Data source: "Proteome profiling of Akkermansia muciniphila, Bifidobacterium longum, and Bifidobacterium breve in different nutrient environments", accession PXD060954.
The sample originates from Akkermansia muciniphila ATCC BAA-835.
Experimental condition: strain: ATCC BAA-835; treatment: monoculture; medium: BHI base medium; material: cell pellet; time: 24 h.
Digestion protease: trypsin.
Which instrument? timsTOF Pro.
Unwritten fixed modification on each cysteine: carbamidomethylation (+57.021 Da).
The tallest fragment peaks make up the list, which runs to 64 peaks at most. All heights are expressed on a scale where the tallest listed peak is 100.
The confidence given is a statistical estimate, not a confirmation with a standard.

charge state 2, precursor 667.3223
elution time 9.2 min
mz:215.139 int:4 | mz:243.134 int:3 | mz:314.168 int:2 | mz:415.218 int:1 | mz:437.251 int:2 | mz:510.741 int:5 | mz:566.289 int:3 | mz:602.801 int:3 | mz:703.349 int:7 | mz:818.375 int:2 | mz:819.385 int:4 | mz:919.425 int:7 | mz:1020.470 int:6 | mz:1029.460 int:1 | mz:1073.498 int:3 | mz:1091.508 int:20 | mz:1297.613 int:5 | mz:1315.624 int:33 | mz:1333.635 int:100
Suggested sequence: EIATTDHEYVR (confidence 99%)
Elemental formula: C57H88N16O21; Precursor mass error: -0.7 ppm; Intensity explained: 79%; Cleavages seen: 8 of 10; Protein match: Leucine--tRNA ligase (leuS, B2UM29); Protein positions: 134-144; Protein's organism: Akkermansia muciniphila; Residues the ladder does not order: Y9-R11
Peak assignments: 1333.635 [precursor], 1091.508 [y9], 919.425 [y7], 703.349 [y5], 1020.470 [y8], 510.741 [y8(2+)], 215.139 [a2], 1073.498 [y9-H2O], 566.289 [y4], 243.134 [b2], 602.801 [y10(2+)], 818.375 [y6], 437.251 [y3], 314.168 [b3], 415.218 [b4]